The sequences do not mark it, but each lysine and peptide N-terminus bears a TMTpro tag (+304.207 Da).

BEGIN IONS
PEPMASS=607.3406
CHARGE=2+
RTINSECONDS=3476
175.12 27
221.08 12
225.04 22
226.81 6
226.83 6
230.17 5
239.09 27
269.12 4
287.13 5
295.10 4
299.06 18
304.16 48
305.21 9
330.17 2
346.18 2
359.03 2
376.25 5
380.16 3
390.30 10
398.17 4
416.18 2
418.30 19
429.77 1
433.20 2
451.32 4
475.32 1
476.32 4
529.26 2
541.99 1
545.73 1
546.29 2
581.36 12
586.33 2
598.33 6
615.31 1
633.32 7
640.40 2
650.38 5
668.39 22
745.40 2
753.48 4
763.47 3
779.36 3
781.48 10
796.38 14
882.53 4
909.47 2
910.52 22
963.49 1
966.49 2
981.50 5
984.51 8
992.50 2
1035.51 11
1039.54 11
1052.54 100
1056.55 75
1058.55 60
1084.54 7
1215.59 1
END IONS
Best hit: IYSLEER
Match confidence: 80%
Runners-up: IYSIEER - 20%
The I/L forms fit the peaks equally well.
Labelled peaks for the leading candidate:
| m/z | ion |
|---|---|
| 175.12 | y1 |
| 304.16 | y2 |
| 433.20 | y3 |
| 546.29 | y4 |
| 633.32 | y5 |
| 796.38 | y6 |
| 418.30 | b1 |
| 581.36 | b2 |
| 668.39 | b3 |
| 781.48 | b4 |
| 910.52 | b5 |
| 287.13 | y2-NH3 |
| 416.18 | y3-NH3 |
| 529.26 | y4-NH3 |
| 615.31 | y5-H2O |
| 779.36 | y6-NH3 |
| 650.38 | b3-H2O |
| 763.47 | b4-H2O |
| 390.30 | a1 |
| 640.40 | a3 |
| 753.48 | a4 |
| 882.53 | a5 |
| 598.33 | precursor-H2O^2 |
| 330.17 | SLE internal |
| 305.21 | tag ion |

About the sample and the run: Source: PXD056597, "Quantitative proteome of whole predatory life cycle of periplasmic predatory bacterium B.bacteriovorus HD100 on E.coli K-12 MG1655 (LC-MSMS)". Organism: Bdellovibrio bacteriovorus HD100. Sample details: strain: HD100 and K-12 MG1655; material: cell pellet; genotype: wild type; medium: Ca/HEPES buffer. Proteolysis was carried out with trypsin. MS used: Orbitrap Fusion Lumos.